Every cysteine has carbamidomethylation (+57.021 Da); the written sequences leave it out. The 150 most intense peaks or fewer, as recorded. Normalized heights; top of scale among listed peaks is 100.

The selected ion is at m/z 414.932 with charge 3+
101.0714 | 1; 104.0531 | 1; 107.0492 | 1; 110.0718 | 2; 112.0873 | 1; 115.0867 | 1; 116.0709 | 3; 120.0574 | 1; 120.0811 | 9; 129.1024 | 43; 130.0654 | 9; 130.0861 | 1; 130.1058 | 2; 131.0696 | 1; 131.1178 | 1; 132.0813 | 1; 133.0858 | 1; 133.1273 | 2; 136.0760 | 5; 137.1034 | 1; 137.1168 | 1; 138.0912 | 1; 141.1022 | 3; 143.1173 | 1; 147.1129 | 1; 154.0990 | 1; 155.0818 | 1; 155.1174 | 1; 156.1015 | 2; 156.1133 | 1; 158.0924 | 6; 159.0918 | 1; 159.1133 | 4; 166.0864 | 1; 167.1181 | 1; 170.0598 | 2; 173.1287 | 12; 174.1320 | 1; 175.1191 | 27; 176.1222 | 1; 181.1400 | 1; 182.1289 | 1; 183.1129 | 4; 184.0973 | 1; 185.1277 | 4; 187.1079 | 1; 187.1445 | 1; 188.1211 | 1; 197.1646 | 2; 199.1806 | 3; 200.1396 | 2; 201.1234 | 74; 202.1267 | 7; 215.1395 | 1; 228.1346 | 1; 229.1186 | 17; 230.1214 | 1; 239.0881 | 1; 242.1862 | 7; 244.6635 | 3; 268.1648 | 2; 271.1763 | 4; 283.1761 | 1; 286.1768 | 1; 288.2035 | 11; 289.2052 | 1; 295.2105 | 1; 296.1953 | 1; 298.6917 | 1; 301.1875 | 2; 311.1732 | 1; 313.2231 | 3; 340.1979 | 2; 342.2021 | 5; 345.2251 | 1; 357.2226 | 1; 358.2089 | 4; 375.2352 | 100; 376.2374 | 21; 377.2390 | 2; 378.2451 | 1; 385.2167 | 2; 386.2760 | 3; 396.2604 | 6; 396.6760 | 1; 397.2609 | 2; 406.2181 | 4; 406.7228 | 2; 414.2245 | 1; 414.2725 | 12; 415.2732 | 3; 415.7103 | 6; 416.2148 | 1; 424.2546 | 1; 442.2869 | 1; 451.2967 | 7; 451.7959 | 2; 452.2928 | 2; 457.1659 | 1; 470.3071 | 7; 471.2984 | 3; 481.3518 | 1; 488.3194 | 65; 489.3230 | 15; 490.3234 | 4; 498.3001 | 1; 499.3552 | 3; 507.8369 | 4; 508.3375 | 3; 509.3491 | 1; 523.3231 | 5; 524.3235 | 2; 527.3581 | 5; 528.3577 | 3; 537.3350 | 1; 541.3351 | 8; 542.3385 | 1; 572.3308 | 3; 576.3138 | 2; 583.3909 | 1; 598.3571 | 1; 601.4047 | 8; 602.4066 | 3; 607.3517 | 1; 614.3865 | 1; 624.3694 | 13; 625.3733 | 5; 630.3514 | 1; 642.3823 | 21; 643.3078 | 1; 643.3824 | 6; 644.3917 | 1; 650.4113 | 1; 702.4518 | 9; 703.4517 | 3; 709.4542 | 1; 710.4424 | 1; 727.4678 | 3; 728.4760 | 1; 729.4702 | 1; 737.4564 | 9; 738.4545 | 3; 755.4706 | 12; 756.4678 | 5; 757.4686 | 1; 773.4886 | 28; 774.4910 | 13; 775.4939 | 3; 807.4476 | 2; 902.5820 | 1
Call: DLLKATLLSLR
Estimated probability: 0.99
Also possible: nothing close
PTMs: none | Calculated monoisotopic mass: 1241.7707 Da | Explained intensity: 74% | Cleavages seen: 9 of 10 | From protein: Focadhesin (FOCAD, Q5VW36) | Position in protein: 1774-1784 | Taxon: Homo sapiens | Neutral mass: 1241.774 Da
Assignments: 112.0873 = R-17 immonium, 158.0924 = y1-17, 175.1191 = y1, 176.1222 = y1 M+1, 187.1445 = TL-28 internal, 188.1211 = y3^2, 200.1396 = KA internal, 201.1234 = a2, 202.1267 = a2 M+1, 215.1395 = TL internal, 229.1186 = b2, 230.1214 = b2 M+1, 242.1862 = LK internal, 244.6635 = y4^2, 268.1648 = ATL-18 internal, 271.1763 = y2-17, 283.1761 = KAT-18 internal, 286.1768 = ATL internal, 288.2035 = y2, 289.2052 = y2 M+1, 301.1875 = KAT internal, 313.2231 = LKA internal, 342.2021 = b3, 357.2226 = y3-18, 358.2089 = y3-17, 375.2352 = y3, 376.2374 = y3 M+1, 377.2390 = y3 M+2, 378.2451 = y3 M+3, 414.2725 = LKAT internal, 415.2732 = LKAT internal M+1, 442.2869 = y8-18^2, 451.2967 = y8^2, 451.7959 = y8^2 M+1, 470.3071 = y4-18, 488.3194 = y4, 489.3230 = y4 M+1, 490.3234 = y4 M+2, 507.8369 = y9^2, 508.3375 = y9^2 M+1, 523.3231 = b5-18, 524.3235 = b5-18 M+1, 541.3351 = b5, 542.3385 = b5 M+1, 583.3909 = y5-18, 601.4047 = y5, 602.4066 = y5 M+1, 614.3865 = a6, 624.3694 = b6-18, 625.3733 = b6-18 M+1, 642.3823 = b6, 643.3824 = b6 M+1, 644.3917 = b6 M+2, 702.4518 = y6, 703.4517 = y6 M+1, 727.4678 = a7, 728.4760 = a7 M+1, 737.4564 = b7-18, 738.4545 = b7-18 M+1, 755.4706 = b7, 756.4678 = b7 M+1, 757.4686 = b7 M+2, 773.4886 = y7, 774.4910 = y7 M+1, 775.4939 = y7 M+2

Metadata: This sample is of Homo sapiens origin. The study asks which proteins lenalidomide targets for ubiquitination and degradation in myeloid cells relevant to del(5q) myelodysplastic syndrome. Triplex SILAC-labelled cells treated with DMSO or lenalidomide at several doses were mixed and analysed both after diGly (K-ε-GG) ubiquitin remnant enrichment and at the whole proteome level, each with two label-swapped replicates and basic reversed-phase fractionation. Sample details: extract: whole proteome; method: triplex SILAC (light/medium/heavy), basic reversed-phase fractionation, Q Exactive; silac mix: light DMSO, medium lenalidomide 1 uM, heavy lenalidomide 10 uM; fraction: 06. The protease used was trypsin. Spectra were acquired by HCD fragmentation.